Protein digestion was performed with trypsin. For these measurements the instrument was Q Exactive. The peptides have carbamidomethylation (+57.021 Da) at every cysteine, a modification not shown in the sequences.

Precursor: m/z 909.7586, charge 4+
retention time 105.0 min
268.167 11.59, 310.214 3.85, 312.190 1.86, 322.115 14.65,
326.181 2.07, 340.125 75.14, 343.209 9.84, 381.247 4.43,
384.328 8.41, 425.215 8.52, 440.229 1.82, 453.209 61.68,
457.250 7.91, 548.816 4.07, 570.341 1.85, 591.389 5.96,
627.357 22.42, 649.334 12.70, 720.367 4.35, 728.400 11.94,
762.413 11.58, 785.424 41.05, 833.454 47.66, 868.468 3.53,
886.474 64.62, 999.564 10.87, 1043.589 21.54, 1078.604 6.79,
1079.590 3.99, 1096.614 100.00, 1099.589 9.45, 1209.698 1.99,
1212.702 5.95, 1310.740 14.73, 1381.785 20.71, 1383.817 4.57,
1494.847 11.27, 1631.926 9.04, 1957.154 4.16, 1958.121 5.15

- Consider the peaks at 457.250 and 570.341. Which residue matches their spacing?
  Difference 113.091, in line with leucine or isoleucine (L/I) (residue mass 113.084).

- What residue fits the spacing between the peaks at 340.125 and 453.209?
  The residue matching the gap of 113.084 is leucine or isoleucine (L/I), residue mass 113.084.

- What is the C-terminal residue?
  Arginine, R.

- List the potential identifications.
  DSHIPVLAPLPIGFAVFMVHLATIPITGTGINPAR
How sure: 0.99

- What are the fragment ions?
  [(268.17, "int. PIG"), (310.21, "int. IPV"), (312.19, "int. TIP"), (322.12, "b3-H2O"), (326.18, "y3-NH3"), (340.13, "b3"), (343.21, "y3"), (381.25, "int. PVLA"), (425.22, "a4"), (440.23, "y4-NH3"), (453.21, "b4"), (457.25, "y4"), (548.82, "y11++"), (570.34, "y5"), (591.39, "int. PVLAPL"), (627.36, "y6"), (649.33, "b6"), (728.40, "y7"), (762.41, "b7"), (785.42, "y8"), (833.45, "b8"), (868.47, "y9-H2O"), (886.47, "y9"), (999.56, "y10"), (1043.59, "b10"), (1078.60, "y11-H2O"), (1079.59, "y11-NH3"), (1096.61, "y11"), (1209.70, "y12"), (1310.74, "b13"), (1381.79, "y14"), (1494.85, "y15"), (1631.93, "y16")]

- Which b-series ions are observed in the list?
  b3, b4, b6, b7, b8, b10 and b13.

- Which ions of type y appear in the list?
  y3, y4, y5, y6, y7, y8, y9, y10, y11, y12, y14, y15 and y16.

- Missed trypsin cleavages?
  None were missed.